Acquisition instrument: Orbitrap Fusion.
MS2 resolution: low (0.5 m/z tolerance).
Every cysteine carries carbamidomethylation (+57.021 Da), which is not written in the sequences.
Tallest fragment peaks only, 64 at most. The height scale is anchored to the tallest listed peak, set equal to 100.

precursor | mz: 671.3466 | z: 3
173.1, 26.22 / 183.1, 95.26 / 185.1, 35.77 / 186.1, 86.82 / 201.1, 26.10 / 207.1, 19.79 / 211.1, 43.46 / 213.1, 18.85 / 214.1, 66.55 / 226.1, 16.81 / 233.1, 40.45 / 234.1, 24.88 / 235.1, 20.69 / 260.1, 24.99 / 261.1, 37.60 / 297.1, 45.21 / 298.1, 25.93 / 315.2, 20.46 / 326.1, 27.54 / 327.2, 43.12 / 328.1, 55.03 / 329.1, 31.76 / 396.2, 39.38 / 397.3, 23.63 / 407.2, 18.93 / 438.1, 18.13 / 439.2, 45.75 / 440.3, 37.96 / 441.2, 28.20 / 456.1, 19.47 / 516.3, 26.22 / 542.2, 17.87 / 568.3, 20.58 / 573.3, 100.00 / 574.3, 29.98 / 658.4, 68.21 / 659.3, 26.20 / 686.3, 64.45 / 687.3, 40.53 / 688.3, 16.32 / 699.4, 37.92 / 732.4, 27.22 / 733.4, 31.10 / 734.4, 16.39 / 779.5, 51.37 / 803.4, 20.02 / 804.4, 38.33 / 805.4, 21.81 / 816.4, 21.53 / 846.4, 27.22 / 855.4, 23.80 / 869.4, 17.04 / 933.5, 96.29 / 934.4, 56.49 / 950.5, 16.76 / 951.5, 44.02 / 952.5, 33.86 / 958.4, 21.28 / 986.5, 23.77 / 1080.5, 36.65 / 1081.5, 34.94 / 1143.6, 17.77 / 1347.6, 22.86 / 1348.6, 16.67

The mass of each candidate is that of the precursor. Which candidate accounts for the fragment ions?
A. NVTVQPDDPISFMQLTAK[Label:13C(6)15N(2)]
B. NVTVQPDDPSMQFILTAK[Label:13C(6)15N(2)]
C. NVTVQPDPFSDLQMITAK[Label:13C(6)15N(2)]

Selected: A, NVTVQPDDPISFMQLTAK[Label:13C(6)15N(2)]. b and y ion matches: 13 for A, 9 for B and 9 for C.

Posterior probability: 99%
Assignments: y2+ 226.1, y3+ 327.2, y4+ 440.3, y5+ 568.3, y6+ 699.4, y7+ 846.4, y8+ 933.5, y10+ 1143.6, b2+ 214.1, b3+ 315.2, b5+ 542.2, b8+ 869.4, b3-H2O+ 297.1, b4-H2O+ 396.2, a2+ 186.1, y8+ M+1 934.4